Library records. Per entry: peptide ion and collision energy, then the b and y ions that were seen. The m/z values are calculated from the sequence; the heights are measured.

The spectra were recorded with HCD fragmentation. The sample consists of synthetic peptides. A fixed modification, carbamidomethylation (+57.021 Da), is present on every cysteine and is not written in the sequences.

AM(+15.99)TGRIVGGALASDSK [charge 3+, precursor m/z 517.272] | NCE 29
productMz:147.11; intensity:8.3; annotation:y(1) / productMz:219.08; intensity:9.2; annotation:b(2) / productMz:234.14; intensity:19.9; annotation:y(2) / productMz:267.13; intensity:2.3; annotation:b(5)(2+) / productMz:310.67; intensity:4.8; annotation:y(6)(2+) / productMz:323.67; intensity:3.9; annotation:b(6)(2+) / productMz:349.17; intensity:3.8; annotation:y(3) / productMz:373.20; intensity:2.0; annotation:b(7)(2+) / productMz:430.23; intensity:3.7; annotation:b(9)(2+) / productMz:436.20; intensity:10.5; annotation:y(4) /
productMz:465.74; intensity:2.3; annotation:b(10)(2+) / productMz:507.24; intensity:26.0; annotation:y(5) / productMz:615.84; intensity:18.4; annotation:y(13)(2+) / productMz:620.33; intensity:12.4; annotation:y(6) / productMz:646.33; intensity:11.5; annotation:b(6) / productMz:666.37; intensity:100.0; annotation:y(14)(2+) / productMz:691.36; intensity:2.5; annotation:y(7) / productMz:739.89; intensity:7.6; annotation:y(15)(2+) / productMz:745.40; intensity:4.3; annotation:b(7) / productMz:748.38; intensity:5.0; annotation:y(8) /
productMz:802.42; intensity:2.0; annotation:b(8) / productMz:805.41; intensity:31.5; annotation:y(9) / productMz:859.45; intensity:5.4; annotation:b(9) / productMz:904.47; intensity:2.2; annotation:y(10) / productMz:930.48; intensity:10.7; annotation:b(10)

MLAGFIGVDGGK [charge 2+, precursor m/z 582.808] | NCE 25
productMz:147.11; intensity:2.5; annotation:y(1) / productMz:245.13; intensity:36.5; annotation:b(2) / productMz:261.16; intensity:6.3; annotation:y(3) / productMz:316.17; intensity:10.1; annotation:b(3) / productMz:373.19; intensity:1.9; annotation:b(4) / productMz:376.18; intensity:5.2; annotation:y(4) / productMz:396.72; intensity:1.6; annotation:y(8)(2+) / productMz:517.29; intensity:2.4; annotation:y(11)(2+) / productMz:520.26; intensity:6.0; annotation:b(5) / productMz:532.27; intensity:24.2; annotation:y(6) /
productMz:645.36; intensity:19.9; annotation:y(7) / productMz:792.43; intensity:9.5; annotation:y(8) / productMz:849.45; intensity:34.8; annotation:y(9) / productMz:920.48; intensity:100.0; annotation:y(10) / productMz:1033.57; intensity:11.7; annotation:y(11)

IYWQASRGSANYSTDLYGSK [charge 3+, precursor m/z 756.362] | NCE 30
productMz:147.11; intensity:5.7; annotation:y(1) / productMz:234.14; intensity:6.9; annotation:y(2) / productMz:277.15; intensity:31.0; annotation:b(2) / productMz:291.17; intensity:23.0; annotation:y(3) / productMz:454.23; intensity:18.4; annotation:y(4) / productMz:463.23; intensity:4.5; annotation:b(3) / productMz:567.31; intensity:16.2; annotation:y(5) / productMz:574.27; intensity:1.6; annotation:y(10)(2+) / productMz:591.29; intensity:2.9; annotation:b(4) / productMz:653.30; intensity:10.0; annotation:y(12)(2+) /
productMz:682.34; intensity:9.8; annotation:y(6) / productMz:759.86; intensity:2.5; annotation:y(14)(2+) / productMz:783.39; intensity:17.3; annotation:y(7) / productMz:803.38; intensity:17.6; annotation:y(15)(2+) / productMz:838.90; intensity:57.4; annotation:y(16)(2+) / productMz:870.42; intensity:26.8; annotation:y(8) / productMz:902.93; intensity:57.7; annotation:y(17)(2+) / productMz:995.97; intensity:100.0; annotation:y(18)(2+) / productMz:1033.48; intensity:9.5; annotation:y(9) / productMz:1077.50; intensity:24.6; annotation:y(19)(2+) /
productMz:1120.55; intensity:4.6; annotation:b(10) / productMz:1147.53; intensity:4.7; annotation:y(10) / productMz:1218.56; intensity:2.4; annotation:y(11) / productMz:1234.60; intensity:5.8; annotation:b(11) / productMz:1362.62; intensity:2.5; annotation:y(13) / productMz:1700.77; intensity:2.7; annotation:b(15)

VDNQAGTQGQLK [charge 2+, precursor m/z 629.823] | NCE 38
productMz:147.11; intensity:42.3; annotation:y(1) / productMz:215.10; intensity:46.0; annotation:b(2) / productMz:260.20; intensity:26.7; annotation:y(2) / productMz:329.15; intensity:24.7; annotation:b(3) / productMz:445.28; intensity:47.6; annotation:y(4) / productMz:457.20; intensity:6.8; annotation:b(4) / productMz:573.34; intensity:16.8; annotation:y(5) / productMz:674.38; intensity:18.7; annotation:y(6) / productMz:731.40; intensity:100.0; annotation:y(7) / productMz:802.44; intensity:83.6; annotation:y(8) /
productMz:930.50; intensity:8.6; annotation:y(9)

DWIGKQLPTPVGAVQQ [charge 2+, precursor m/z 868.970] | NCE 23
productMz:147.08; intensity:18.5; annotation:y(1) / productMz:275.14; intensity:52.2; annotation:y(2) / productMz:302.11; intensity:47.3; annotation:b(2) / productMz:374.20; intensity:17.5; annotation:y(3) / productMz:415.20; intensity:18.7; annotation:b(3) / productMz:445.24; intensity:4.4; annotation:y(4) / productMz:472.22; intensity:6.4; annotation:b(4) / productMz:502.26; intensity:30.8; annotation:y(5) / productMz:600.31; intensity:6.6; annotation:b(5) / productMz:601.33; intensity:2.7; annotation:y(6) /
productMz:618.34; intensity:2.6; annotation:b(11)(2+) / productMz:646.85; intensity:8.3; annotation:b(12)(2+) / productMz:661.88; intensity:17.0; annotation:y(13)(2+) / productMz:682.37; intensity:21.7; annotation:b(13)(2+) / productMz:698.38; intensity:68.0; annotation:y(7) / productMz:718.42; intensity:39.7; annotation:y(14)(2+) / productMz:728.37; intensity:14.5; annotation:b(6) / productMz:731.91; intensity:12.7; annotation:b(14)(2+) / productMz:795.94; intensity:19.3; annotation:b(15)(2+) / productMz:799.43; intensity:6.3; annotation:y(8) /
productMz:811.46; intensity:2.4; annotation:y(15)(2+) / productMz:841.46; intensity:89.7; annotation:b(7) / productMz:896.48; intensity:100.0; annotation:y(9) / productMz:938.51; intensity:4.0; annotation:b(8) / productMz:1009.57; intensity:12.2; annotation:y(10) / productMz:1039.56; intensity:44.2; annotation:b(9) / productMz:1137.63; intensity:3.5; annotation:y(11) / productMz:1235.68; intensity:24.9; annotation:b(11) / productMz:1265.72; intensity:3.0; annotation:y(12) / productMz:1292.70; intensity:2.8; annotation:b(12) /
productMz:1322.74; intensity:19.6; annotation:y(13) / productMz:1363.74; intensity:9.4; annotation:b(13) / productMz:1435.83; intensity:2.1; annotation:y(14) / productMz:1462.81; intensity:21.3; annotation:b(14)

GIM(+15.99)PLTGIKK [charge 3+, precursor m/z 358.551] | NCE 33
productMz:147.11; intensity:79.6; annotation:y(1) / productMz:171.11; intensity:67.8; annotation:b(2) / productMz:194.65; intensity:2.0; annotation:y(3)(2+) / productMz:223.16; intensity:2.2; annotation:y(4)(2+) / productMz:273.68; intensity:6.2; annotation:y(5)(2+) / productMz:275.21; intensity:83.1; annotation:y(2) / productMz:318.15; intensity:32.3; annotation:b(3) / productMz:330.23; intensity:1.9; annotation:y(6)(2+) / productMz:378.75; intensity:36.5; annotation:y(7)(2+) / productMz:388.29; intensity:12.3; annotation:y(3) /
productMz:415.20; intensity:6.7; annotation:b(4) / productMz:445.31; intensity:54.2; annotation:y(4) / productMz:528.29; intensity:1.0; annotation:b(5) / productMz:546.36; intensity:100.0; annotation:y(5) / productMz:659.45; intensity:47.0; annotation:y(6) / productMz:756.50; intensity:32.3; annotation:y(7)

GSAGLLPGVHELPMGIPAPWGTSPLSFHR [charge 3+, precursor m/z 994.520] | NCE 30
productMz:175.12; intensity:7.7; annotation:y(1) / productMz:312.18; intensity:2.0; annotation:y(2) / productMz:386.20; intensity:11.0; annotation:b(5) / productMz:459.25; intensity:3.4; annotation:y(3) / productMz:499.29; intensity:6.7; annotation:b(6) / productMz:501.26; intensity:2.1; annotation:y(9)(2+) / productMz:546.28; intensity:5.6; annotation:y(4) / productMz:594.30; intensity:10.8; annotation:y(10)(2+) / productMz:642.83; intensity:100.0; annotation:y(11)(2+) / productMz:678.35; intensity:7.9; annotation:y(12)(2+) /
productMz:708.87; intensity:10.5; annotation:b(15)(2+) / productMz:726.87; intensity:29.4; annotation:y(13)(2+) / productMz:756.42; intensity:29.1; annotation:y(6) / productMz:765.41; intensity:2.0; annotation:b(16)(2+) / productMz:843.45; intensity:16.4; annotation:y(7) / productMz:944.49; intensity:14.0; annotation:y(8) / productMz:1001.52; intensity:54.1; annotation:y(9) / productMz:1018.53; intensity:7.9; annotation:b(11) / productMz:1019.53; intensity:2.4; annotation:b(21)(2+) / productMz:1131.62; intensity:23.4; annotation:b(12) /
productMz:1187.60; intensity:14.7; annotation:y(10) / productMz:1242.14; intensity:12.4; annotation:y(23)(2+) / productMz:1284.65; intensity:49.3; annotation:y(11) / productMz:1298.68; intensity:2.6; annotation:y(24)(2+) / productMz:1355.69; intensity:10.5; annotation:y(12) / productMz:1416.73; intensity:12.5; annotation:b(15) / productMz:1452.74; intensity:43.3; annotation:y(13) / productMz:1529.81; intensity:27.0; annotation:b(16) / productMz:1697.90; intensity:3.2; annotation:b(18)

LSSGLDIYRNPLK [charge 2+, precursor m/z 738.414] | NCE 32
productMz:147.11; intensity:47.1; annotation:y(1) / productMz:201.12; intensity:32.7; annotation:b(2) / productMz:260.20; intensity:5.7; annotation:y(2) / productMz:288.16; intensity:2.6; annotation:b(3) / productMz:345.18; intensity:27.4; annotation:b(4) / productMz:357.25; intensity:40.4; annotation:y(3) / productMz:452.27; intensity:8.1; annotation:y(7)(2+) / productMz:458.26; intensity:10.6; annotation:b(5) / productMz:471.29; intensity:13.1; annotation:y(4) / productMz:503.27; intensity:3.5; annotation:b(9)(2+) /
productMz:509.79; intensity:6.8; annotation:y(8)(2+) / productMz:560.29; intensity:32.8; annotation:b(10)(2+) / productMz:566.33; intensity:8.2; annotation:y(9)(2+) / productMz:573.29; intensity:25.1; annotation:b(6) / productMz:594.84; intensity:33.6; annotation:y(10)(2+) / productMz:608.82; intensity:11.1; annotation:b(11)(2+) / productMz:627.39; intensity:24.1; annotation:y(5) / productMz:638.36; intensity:83.2; annotation:y(11)(2+) / productMz:665.36; intensity:2.7; annotation:b(12)(2+) / productMz:681.87; intensity:86.5; annotation:y(12)(2+) /
productMz:686.37; intensity:4.2; annotation:b(7) / productMz:790.46; intensity:66.2; annotation:y(6) / productMz:903.54; intensity:62.5; annotation:y(7) / productMz:1005.54; intensity:15.9; annotation:b(9) / productMz:1018.57; intensity:100.0; annotation:y(8) / productMz:1119.58; intensity:82.6; annotation:b(10) / productMz:1131.65; intensity:19.2; annotation:y(9) / productMz:1188.67; intensity:29.4; annotation:y(10) / productMz:1216.63; intensity:10.8; annotation:b(11) / productMz:1275.71; intensity:47.2; annotation:y(11) /
productMz:1329.72; intensity:32.7; annotation:b(12) / productMz:1362.74; intensity:21.2; annotation:y(12)

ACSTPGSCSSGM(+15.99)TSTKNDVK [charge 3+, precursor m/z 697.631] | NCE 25
productMz:147.11; intensity:0.8; annotation:y(1) / productMz:232.08; intensity:24.1; annotation:b(2) / productMz:246.18; intensity:5.9; annotation:y(2) / productMz:319.11; intensity:4.3; annotation:b(3) / productMz:420.15; intensity:5.6; annotation:b(4) / productMz:475.25; intensity:0.5; annotation:y(4) / productMz:603.35; intensity:0.4; annotation:y(5) / productMz:635.80; intensity:0.8; annotation:y(12)(2+) / productMz:704.39; intensity:0.4; annotation:y(6) / productMz:715.82; intensity:1.9; annotation:y(13)(2+) /
productMz:759.33; intensity:2.0; annotation:y(14)(2+) / productMz:787.84; intensity:3.5; annotation:y(15)(2+) / productMz:836.37; intensity:100.0; annotation:y(16)(2+) / productMz:886.89; intensity:15.2; annotation:y(17)(2+) / productMz:892.47; intensity:0.5; annotation:y(8) / productMz:923.36; intensity:2.6; annotation:b(18)(2+) / productMz:930.41; intensity:53.9; annotation:y(18)(2+) / productMz:1183.56; intensity:0.4; annotation:y(11)

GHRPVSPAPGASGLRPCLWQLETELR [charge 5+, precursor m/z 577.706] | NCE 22
productMz:175.12; intensity:6.9; annotation:y(1) / productMz:259.65; intensity:4.3; annotation:y(4)(2+) / productMz:288.20; intensity:9.8; annotation:y(2) / productMz:366.20; intensity:3.9; annotation:b(7)(2+) / productMz:380.71; intensity:9.7; annotation:y(6)(2+) / productMz:401.72; intensity:25.4; annotation:b(8)(2+) / productMz:417.25; intensity:8.4; annotation:y(3) / productMz:444.74; intensity:5.3; annotation:y(7)(2+) / productMz:450.25; intensity:5.3; annotation:b(9)(2+) / productMz:478.76; intensity:7.0; annotation:b(10)(2+) /
productMz:480.93; intensity:10.7; annotation:b(15)(3+) / productMz:514.28; intensity:14.7; annotation:b(11)(2+) / productMz:518.29; intensity:49.2; annotation:y(4) / productMz:534.28; intensity:2.3; annotation:y(12)(3+) / productMz:557.79; intensity:13.1; annotation:b(12)(2+) / productMz:566.63; intensity:31.8; annotation:b(17)(3+) / productMz:571.98; intensity:9.5; annotation:y(13)(3+) / productMz:586.30; intensity:4.4; annotation:b(13)(2+) / productMz:604.32; intensity:100.0; annotation:b(18)(3+) / productMz:634.34; intensity:3.4; annotation:b(6) /
productMz:642.84; intensity:5.8; annotation:b(14)(2+) / productMz:647.34; intensity:68.0; annotation:y(5) / productMz:666.35; intensity:40.2; annotation:b(19)(3+) / productMz:695.03; intensity:9.4; annotation:y(18)(3+) / productMz:709.03; intensity:37.9; annotation:b(20)(3+) / productMz:720.89; intensity:13.0; annotation:b(15)(2+) / productMz:746.73; intensity:4.5; annotation:b(21)(3+) / productMz:760.42; intensity:77.6; annotation:y(6) / productMz:802.43; intensity:22.9; annotation:b(8) / productMz:849.44; intensity:9.0; annotation:b(17)(2+) /
productMz:888.48; intensity:22.4; annotation:y(7) / productMz:905.98; intensity:32.6; annotation:b(18)(2+) / productMz:999.02; intensity:15.8; annotation:b(19)(2+) / productMz:1063.05; intensity:5.2; annotation:b(20)(2+)

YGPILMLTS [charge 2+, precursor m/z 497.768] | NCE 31
productMz:104.05; intensity:6.9; annotation:immonium M / productMz:106.05; intensity:10.3; annotation:y(1) / productMz:207.10; intensity:70.8; annotation:y(2) / productMz:221.09; intensity:100.0; annotation:b(2) / productMz:318.14; intensity:34.4; annotation:b(3) / productMz:320.18; intensity:8.3; annotation:y(3) / productMz:431.23; intensity:37.7; annotation:b(4) / productMz:451.22; intensity:6.3; annotation:y(4) / productMz:544.31; intensity:55.2; annotation:b(5) / productMz:675.35; intensity:66.8; annotation:b(6) /
productMz:774.44; intensity:10.6; annotation:y(7) / productMz:788.44; intensity:9.7; annotation:b(7)

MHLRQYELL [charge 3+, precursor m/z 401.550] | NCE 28
productMz:132.10; intensity:75.0; annotation:y(1) / productMz:245.19; intensity:5.0; annotation:y(2) / productMz:269.11; intensity:38.7; annotation:b(2) / productMz:269.65; intensity:2.0; annotation:b(4)(2+) / productMz:333.68; intensity:16.3; annotation:b(5)(2+) / productMz:382.19; intensity:4.7; annotation:b(3) / productMz:415.21; intensity:32.4; annotation:b(6)(2+) / productMz:479.73; intensity:100.0; annotation:b(7)(2+) / productMz:536.27; intensity:11.7; annotation:b(8)(2+) / productMz:538.29; intensity:4.7; annotation:b(4) /
productMz:666.35; intensity:10.1; annotation:b(5) / productMz:829.41; intensity:11.7; annotation:b(6) / productMz:958.46; intensity:49.0; annotation:b(7)

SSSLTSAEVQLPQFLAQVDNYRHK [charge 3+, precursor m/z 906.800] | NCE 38
productMz:147.11; intensity:33.1; annotation:y(1) / productMz:175.07; intensity:34.4; annotation:b(2) / productMz:262.10; intensity:31.3; annotation:b(3) / productMz:302.17; intensity:17.1; annotation:y(4)(2+) / productMz:359.19; intensity:14.4; annotation:y(5)(2+) / productMz:476.24; intensity:17.5; annotation:b(5) / productMz:603.34; intensity:22.0; annotation:y(4) / productMz:717.38; intensity:99.3; annotation:y(5) / productMz:808.42; intensity:35.4; annotation:y(13)(2+) / productMz:832.41; intensity:45.3; annotation:y(6) /
productMz:931.47; intensity:40.0; annotation:y(7) / productMz:1059.53; intensity:51.3; annotation:y(8) / productMz:1130.57; intensity:87.9; annotation:y(9) / productMz:1243.65; intensity:31.0; annotation:y(10) / productMz:1390.72; intensity:42.6; annotation:y(11) / productMz:1615.83; intensity:100.0; annotation:y(13)